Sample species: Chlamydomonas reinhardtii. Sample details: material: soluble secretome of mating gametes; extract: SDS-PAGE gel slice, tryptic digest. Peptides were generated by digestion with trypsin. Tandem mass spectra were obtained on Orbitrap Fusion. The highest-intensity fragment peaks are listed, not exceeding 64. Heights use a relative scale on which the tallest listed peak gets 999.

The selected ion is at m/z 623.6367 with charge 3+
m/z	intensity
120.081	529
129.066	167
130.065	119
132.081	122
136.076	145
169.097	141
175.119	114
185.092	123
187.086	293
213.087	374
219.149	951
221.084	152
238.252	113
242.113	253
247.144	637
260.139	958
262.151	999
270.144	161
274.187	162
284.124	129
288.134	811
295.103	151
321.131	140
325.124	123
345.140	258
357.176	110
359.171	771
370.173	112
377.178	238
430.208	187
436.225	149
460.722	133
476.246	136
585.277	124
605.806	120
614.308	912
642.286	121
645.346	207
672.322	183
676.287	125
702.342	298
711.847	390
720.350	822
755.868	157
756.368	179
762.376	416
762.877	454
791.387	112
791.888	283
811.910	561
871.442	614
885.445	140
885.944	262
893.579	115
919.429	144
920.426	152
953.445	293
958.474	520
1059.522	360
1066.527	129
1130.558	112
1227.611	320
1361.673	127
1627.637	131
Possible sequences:
- TWAAPDPATSPESFHVR, 0.99
Molecular formula: C84H121N23O26
Share of listed intensity explained: 49%
Cleavages seen: 11 of 16
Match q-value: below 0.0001
From protein: Peptidase M14 domain-containing protein (CHLRE_13g565600v5, A0A2K3CZD0)
Protein positions: 330-346
Protein's organism: Chlamydomonas reinhardtii
Annotated peaks:
  175.119 y1
  274.187 y2
  645.346 y5
  871.442 y7
  436.225 y7(2+)
  958.474 y8
  1059.522 y9
  1130.558 y10
  1227.611 y11
  614.308 y11(2+)
  720.350 y13(2+)
  755.868 y14(2+)
  791.387 y15(2+)
  288.134 b2
  359.171 b3
  430.208 b4
  642.286 b6
  260.139 a2
  169.097 internal AP
  185.092 internal SP
  213.087 internal PD
  270.144 internal PAT
  284.124 internal APD
  357.176 internal PATS
  120.081 immonium F
  756.368 y14(2+) M+1